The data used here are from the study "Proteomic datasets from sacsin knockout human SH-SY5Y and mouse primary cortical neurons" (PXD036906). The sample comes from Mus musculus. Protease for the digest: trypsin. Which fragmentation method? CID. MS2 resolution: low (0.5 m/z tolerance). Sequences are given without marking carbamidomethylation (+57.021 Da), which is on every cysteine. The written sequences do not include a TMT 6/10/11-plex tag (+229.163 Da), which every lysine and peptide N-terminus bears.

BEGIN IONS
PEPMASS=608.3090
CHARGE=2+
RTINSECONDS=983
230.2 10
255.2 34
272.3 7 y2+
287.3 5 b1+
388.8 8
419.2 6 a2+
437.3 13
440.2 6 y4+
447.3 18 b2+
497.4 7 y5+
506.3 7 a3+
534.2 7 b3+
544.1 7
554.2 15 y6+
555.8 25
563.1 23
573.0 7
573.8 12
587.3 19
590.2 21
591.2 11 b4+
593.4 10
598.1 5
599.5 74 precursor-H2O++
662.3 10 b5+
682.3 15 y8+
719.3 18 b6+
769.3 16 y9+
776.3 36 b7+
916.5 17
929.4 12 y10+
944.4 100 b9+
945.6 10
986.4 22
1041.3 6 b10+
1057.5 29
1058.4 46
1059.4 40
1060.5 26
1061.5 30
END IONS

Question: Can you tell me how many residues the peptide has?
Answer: A total of 11 residues.

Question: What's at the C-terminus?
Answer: R (arginine).

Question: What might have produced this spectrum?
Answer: GCSGAGGPAPR
Estimated probability: 99%
Lower-ranked matches: n/a